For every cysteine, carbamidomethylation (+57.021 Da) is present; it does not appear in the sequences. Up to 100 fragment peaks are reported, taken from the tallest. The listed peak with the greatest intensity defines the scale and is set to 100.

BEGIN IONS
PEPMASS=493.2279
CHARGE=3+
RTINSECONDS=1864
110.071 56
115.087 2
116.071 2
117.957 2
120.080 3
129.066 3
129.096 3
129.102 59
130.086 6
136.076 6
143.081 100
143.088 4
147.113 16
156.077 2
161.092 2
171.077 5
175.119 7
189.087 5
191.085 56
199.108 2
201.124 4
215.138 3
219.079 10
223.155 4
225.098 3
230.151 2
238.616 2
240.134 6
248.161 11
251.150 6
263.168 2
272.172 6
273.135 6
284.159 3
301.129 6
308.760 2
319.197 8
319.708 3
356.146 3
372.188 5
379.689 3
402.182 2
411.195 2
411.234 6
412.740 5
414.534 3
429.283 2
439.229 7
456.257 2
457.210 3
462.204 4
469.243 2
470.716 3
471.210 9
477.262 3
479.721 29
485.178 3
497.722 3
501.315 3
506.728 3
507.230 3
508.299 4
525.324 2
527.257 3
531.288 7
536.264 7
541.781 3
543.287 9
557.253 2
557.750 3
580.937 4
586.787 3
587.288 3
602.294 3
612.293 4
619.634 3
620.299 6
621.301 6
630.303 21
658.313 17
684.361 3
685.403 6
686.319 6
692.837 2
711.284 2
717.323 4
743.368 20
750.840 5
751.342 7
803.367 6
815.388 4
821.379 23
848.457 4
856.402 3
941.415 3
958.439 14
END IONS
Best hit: SMSTIHYN(deam)SHATK, probability 99%
Mods: deamidation on N8
Elemental formula: C62H96N18O22S
Precursor error: -3.3 ppm
Intensity explained: 58%
Cleavages seen: 11 of 12
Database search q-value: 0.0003
Measured neutral mass: 1476.662 Da
Order taken from the database: S1-M2
Fragment assignments: imm. H 110.071; y2-17^2 116.071; y1-18 129.102; y1-17 130.086; imm. Y 136.076; y1 147.113; internal ST-28 161.092; internal ST-18 171.077; internal ST 189.087; a2 191.085; internal TI 215.138; b2 219.079; internal IH-28 223.155; internal SH 225.098; y2-18 230.151; y2 248.161; internal IH 251.150; internal HY-28 273.135; internal HY 301.129; y3 319.197; y7^2 411.195; y4-17 439.229; y4 456.257; y8-18^2 470.716; y8-17^2 471.210; y8^2 479.721; y9-18^2 527.257; y9^2 536.264; y5 543.287; y10^2 586.787; y10^2 iso1 587.288; y11-18^2 621.301; y11^2 630.303; y6 658.313; y7-18 803.367; y7 821.379; y8-17 941.415; y8 958.439

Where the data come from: The sample: organism: Glycine max; material: soybean protein isolate; extract: alkaline extraction, acid precipitation, soluble at pH 7.2, ultrafiltration 3 kDa. The enzyme used for digestion was trypsin. Run on Orbitrap Exploris 480, fragmented with HCD.